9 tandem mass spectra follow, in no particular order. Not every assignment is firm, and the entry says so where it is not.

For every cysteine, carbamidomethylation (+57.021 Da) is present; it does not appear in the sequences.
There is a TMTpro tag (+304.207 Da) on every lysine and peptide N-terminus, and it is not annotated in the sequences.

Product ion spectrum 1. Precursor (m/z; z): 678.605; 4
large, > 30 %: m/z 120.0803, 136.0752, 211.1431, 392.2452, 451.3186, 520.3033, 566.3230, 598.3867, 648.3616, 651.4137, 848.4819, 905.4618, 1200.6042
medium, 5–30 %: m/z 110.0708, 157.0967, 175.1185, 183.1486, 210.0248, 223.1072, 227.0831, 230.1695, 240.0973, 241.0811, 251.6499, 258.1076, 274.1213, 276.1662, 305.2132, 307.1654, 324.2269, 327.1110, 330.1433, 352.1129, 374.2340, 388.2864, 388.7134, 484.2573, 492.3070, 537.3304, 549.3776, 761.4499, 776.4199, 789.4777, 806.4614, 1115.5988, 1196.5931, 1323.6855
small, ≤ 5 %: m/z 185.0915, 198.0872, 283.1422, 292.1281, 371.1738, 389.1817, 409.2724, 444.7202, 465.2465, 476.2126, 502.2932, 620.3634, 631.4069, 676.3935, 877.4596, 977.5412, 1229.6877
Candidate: SQQQEPLLCPSYQSYFK
Reliability: confident
PTMs: only the fixed ones | Bonds covered: 11 of 16 | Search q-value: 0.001
Fragment assignments: 451.3186 is y1, 598.3867 is y2, 761.4499 is y3, 848.4819 is y4, 1323.6855 is y8, 392.2452 is b1, 520.3033 is b2, 648.3616 is b3, 776.4199 is b4, 905.4618 is b5, 1115.5988 is b7, 502.2932 is b2-H2O, 492.3070 is a2, 620.3634 is a3, 157.0967 is internal-PS-CO, 183.1486 is internal-PL-CO, 185.0915 is internal-PS, 211.1431 is internal-PL, 240.0973 is internal-QE-H2O, 258.1076 is internal-QE, 274.1213 is internal-LC, 292.1281 is internal-YQ, 324.2269 is internal-PLL, 371.1738 is internal-LCP, 476.2126 is internal-PSYQ, 484.2573 is internal-PLLC, 120.0803 is immonium F, 136.0752 is immonium Y, 305.2132 is cleaved tag

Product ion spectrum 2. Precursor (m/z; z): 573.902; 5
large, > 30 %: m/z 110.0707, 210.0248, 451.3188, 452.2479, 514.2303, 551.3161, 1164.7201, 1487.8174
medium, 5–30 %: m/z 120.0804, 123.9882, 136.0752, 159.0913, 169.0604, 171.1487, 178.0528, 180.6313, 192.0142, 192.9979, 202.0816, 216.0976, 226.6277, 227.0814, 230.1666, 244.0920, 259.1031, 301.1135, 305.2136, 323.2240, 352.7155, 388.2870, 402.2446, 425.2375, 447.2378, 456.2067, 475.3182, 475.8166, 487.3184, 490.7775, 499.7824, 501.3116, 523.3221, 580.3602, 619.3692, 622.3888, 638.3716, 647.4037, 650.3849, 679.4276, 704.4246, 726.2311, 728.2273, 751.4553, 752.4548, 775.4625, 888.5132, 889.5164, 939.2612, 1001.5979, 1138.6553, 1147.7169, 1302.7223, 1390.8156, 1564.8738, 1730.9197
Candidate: M(+15.99)VVNEGADGGQSVYHIHLHVLGGR
Reliability: fairly confident
PTMs: oxidation on M1 | Bonds covered: 11 of 23 | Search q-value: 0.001
Fragment assignments: 402.2446 is y4, 501.3116 is y5, 638.3716 is y6, 751.4553 is y7, 888.5132 is y8, 1001.5979 is y9, 1138.6553 is y10, 1487.8174 is y13, 452.2479 is b1, 551.3161 is b2, 650.3849 is b3, 487.3184 is b2-CH4SO, 523.3221 is a2, 622.3888 is a3, 244.0920 is internal-GAD, 301.1135 is internal-NEG, 110.0707 is immonium H, 136.0752 is immonium Y, 305.2136 is cleaved tag, 889.5164 is y8 isotope

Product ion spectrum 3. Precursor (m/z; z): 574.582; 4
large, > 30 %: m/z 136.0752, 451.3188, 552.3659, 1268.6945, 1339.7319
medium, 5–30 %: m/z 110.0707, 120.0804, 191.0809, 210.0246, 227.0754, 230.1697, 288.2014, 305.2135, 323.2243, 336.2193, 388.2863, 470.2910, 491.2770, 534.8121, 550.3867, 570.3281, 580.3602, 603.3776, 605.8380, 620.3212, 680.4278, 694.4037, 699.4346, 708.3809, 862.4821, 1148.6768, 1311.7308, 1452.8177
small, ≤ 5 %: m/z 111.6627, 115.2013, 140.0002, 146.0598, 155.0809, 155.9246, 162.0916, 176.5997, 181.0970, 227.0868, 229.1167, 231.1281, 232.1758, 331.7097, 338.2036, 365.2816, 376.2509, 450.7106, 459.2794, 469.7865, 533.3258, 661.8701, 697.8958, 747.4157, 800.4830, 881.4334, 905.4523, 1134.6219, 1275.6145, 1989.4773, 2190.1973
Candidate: SKDEAEALYQTK
Reliability: confident
PTMs: only the fixed ones | Bonds covered: 9 of 11 | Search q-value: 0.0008
Fragment assignments: 451.3188 is y1, 552.3659 is y2, 680.4278 is y3, 470.2910 is b3^2, 534.8121 is b4^2, 570.3281 is b5^2, 1268.6945 is b6, 1339.7319 is b7, 1452.8177 is b8, 331.7097 is y3-H2O^2, 469.7865 is y5-H2O^2, 605.8380 is y8-NH3^2, 1311.7308 is a7, 136.0752 is immonium Y, 305.2135 is cleaved tag

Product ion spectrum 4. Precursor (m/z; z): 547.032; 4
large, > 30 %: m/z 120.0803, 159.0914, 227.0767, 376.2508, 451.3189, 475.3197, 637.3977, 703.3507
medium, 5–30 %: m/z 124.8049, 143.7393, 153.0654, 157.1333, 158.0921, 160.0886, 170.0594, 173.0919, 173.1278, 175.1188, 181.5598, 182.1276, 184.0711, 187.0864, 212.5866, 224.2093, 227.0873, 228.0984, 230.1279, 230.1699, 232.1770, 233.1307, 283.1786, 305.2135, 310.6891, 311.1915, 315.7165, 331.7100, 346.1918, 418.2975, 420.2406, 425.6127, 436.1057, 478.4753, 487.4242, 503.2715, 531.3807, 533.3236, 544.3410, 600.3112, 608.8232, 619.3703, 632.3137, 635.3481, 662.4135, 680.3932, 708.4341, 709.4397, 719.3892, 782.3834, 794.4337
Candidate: AVCM(+15.99)LSNTTAIAEAWAR
Reliability: confident
PTMs: oxidation on M4 | Bonds covered: 8 of 16 | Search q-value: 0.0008
Fragment assignments: 175.1188 is y1, 503.2715 is y4, 632.3137 is y5, 703.3507 is y6, 376.2508 is b1, 475.3197 is b2, 635.3481 is b3, 782.3834 is b4, 158.0921 is y1-NH3, 159.0914 is immonium W, 305.2135 is cleaved tag

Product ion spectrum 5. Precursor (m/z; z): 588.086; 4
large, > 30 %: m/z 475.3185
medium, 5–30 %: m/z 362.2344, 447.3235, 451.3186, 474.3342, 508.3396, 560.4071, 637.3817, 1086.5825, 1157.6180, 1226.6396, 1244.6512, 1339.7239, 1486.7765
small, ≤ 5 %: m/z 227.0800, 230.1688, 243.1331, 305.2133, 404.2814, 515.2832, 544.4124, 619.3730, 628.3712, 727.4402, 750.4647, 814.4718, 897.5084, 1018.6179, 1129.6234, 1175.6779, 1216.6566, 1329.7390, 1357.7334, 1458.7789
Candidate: VSHVSTGGGASLELLEGK
Reliability: confident
PTMs: only the fixed ones | Bonds covered: 14 of 17 | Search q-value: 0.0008
Fragment assignments: 451.3186 is y1, 508.3396 is y2, 637.3817 is y3, 750.4647 is y4, 404.2814 is b1, 628.3712 is b3, 727.4402 is b4, 814.4718 is b5, 515.2832 is b8^2, 1086.5825 is b9, 1157.6180 is b10, 1244.6512 is b11, 1357.7334 is b12, 1486.7765 is b13, 619.3730 is y3-H2O, 1175.6779 is y8-NH3, 897.5084 is b6-H2O, 1226.6396 is b11-H2O, 1339.7239 is b12-H2O, 1129.6234 is a10, 1216.6566 is a11, 1329.7390 is a12, 1458.7789 is a13, 305.2133 is cleaved tag

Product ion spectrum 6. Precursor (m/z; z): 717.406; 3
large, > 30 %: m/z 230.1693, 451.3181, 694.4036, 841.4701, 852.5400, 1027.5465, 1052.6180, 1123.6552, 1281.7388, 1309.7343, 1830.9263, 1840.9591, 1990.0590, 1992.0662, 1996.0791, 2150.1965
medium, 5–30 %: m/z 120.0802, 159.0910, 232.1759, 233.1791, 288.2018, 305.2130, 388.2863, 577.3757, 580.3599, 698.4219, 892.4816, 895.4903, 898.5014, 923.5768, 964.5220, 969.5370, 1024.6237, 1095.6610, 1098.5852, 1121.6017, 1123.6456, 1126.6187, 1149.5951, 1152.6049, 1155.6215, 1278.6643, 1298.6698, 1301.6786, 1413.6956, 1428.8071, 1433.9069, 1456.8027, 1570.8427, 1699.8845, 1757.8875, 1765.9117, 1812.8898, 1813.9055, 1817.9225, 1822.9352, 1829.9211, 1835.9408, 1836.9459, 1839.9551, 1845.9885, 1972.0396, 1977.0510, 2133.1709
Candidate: KDAEAWFNEK
Reliability: confident
PTMs: only the fixed ones | Bonds covered: 9 of 9 | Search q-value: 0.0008
Fragment assignments: 451.3181 is y1, 580.3599 is y2, 694.4036 is y3, 841.4701 is y4, 1027.5465 is y5, 1098.5852 is y6, 1298.6698 is y8, 1413.6956 is y9, 852.5400 is b2, 923.5768 is b3, 1052.6180 is b4, 1123.6552 is b5, 1309.7343 is b6, 1456.8027 is b7, 1570.8427 is b8, 1699.8845 is b9, 1024.6237 is a4, 1095.6610 is a5, 1281.7388 is a6, 1428.8071 is a7, 2150.1965 is precursor, 120.0802 is immonium F, 159.0910 is immonium W, 305.2130 is cleaved tag

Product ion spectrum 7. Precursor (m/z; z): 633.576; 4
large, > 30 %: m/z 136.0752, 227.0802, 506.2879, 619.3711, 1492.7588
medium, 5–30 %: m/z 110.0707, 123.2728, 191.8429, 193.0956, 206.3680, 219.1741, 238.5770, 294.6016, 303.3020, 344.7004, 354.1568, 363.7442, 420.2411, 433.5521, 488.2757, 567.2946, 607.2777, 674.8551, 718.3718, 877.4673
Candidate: GGSISGGGYGSGGGKHSSGGGSR
Reliability: tentative
Fragment assignments: 607.2777 is y7, 506.2879 is b3, 619.3711 is b4, 877.4673 is b8, 488.2757 is b3-H2O, 110.0707 is immonium H, 136.0752 is immonium Y

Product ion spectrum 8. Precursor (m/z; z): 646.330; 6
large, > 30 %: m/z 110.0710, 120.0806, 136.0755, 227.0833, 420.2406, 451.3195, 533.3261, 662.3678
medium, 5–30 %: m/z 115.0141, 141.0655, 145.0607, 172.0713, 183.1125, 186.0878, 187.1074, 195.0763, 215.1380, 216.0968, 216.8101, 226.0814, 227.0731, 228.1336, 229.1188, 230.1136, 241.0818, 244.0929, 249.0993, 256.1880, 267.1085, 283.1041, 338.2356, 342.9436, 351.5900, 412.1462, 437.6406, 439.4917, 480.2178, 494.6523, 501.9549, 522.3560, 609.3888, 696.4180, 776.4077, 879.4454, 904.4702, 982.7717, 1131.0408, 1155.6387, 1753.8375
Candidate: DIENQYETQITQIEHEVSSSGQEVQSSAK
Reliability: fairly confident
PTMs: only the fixed ones | Bonds covered: 9 of 28 | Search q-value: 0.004
Fragment assignments: 451.3195 is y1, 522.3560 is y2, 609.3888 is y3, 696.4180 is y4, 420.2406 is b1, 533.3261 is b2, 662.3678 is b3, 776.4077 is b4, 904.4702 is b5, 145.0607 is internal-SG, 186.0878 is internal-GQ, 187.1074 is internal-VS, 215.1380 is internal-IT, 216.0968 is internal-QS, 226.0814 is internal-EN-H2O, 228.1336 is internal-VQ, 229.1188 is internal-EV, 230.1136 is internal-TQ, 244.0929 is internal-EN, 249.0993 is internal-EH-H2O, 267.1085 is internal-EH, 110.0710 is immonium H, 136.0755 is immonium Y

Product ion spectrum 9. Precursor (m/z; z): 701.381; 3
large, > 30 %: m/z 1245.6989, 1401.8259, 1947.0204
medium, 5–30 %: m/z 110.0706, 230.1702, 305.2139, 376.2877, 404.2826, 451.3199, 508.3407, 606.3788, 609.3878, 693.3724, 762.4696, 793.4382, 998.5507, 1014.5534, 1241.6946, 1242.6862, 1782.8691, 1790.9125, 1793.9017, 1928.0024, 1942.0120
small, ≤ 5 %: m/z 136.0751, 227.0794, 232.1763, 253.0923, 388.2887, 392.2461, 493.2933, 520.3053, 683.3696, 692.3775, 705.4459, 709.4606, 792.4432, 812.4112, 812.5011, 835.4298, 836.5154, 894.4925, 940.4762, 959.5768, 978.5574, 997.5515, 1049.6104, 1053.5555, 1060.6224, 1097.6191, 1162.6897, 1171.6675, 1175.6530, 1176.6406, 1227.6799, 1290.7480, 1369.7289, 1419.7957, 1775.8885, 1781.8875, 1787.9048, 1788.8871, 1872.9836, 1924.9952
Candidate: SQYEQLAEQNRK
Reliability: fairly confident
PTMs: only the fixed ones | Bonds covered: 8 of 11 | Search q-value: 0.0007
Fragment assignments: 451.3199 is y1, 978.5574 is y5, 1049.6104 is y6, 1162.6897 is y7, 1290.7480 is y8, 1419.7957 is y9, 392.2461 is b1, 520.3053 is b2, 683.3696 is b3, 812.4112 is b4, 940.4762 is b5, 1053.5555 is b6, 136.0751 is immonium Y, 305.2139 is cleaved tag

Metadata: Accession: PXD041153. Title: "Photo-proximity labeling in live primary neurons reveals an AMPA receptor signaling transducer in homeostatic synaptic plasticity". organism=Rattus norvegicus. Photo-proximity labeling with antibody-conjugated flavin photocatalysts was used in live primary rat neurons to biotinylate and recover proteins near the GluA1 subunit of AMPA receptors. Enriched proteins were quantified by TMT multiplexed proteomics to find interactors, leading to a calcium sensor involved in homeostatic plasticity. Proteins were cut into peptides with trypsin. MS instrument: Orbitrap Exploris 480. The peak lists were processed by MaxQuant, which moves fragments of known charge to their 1+ m/z.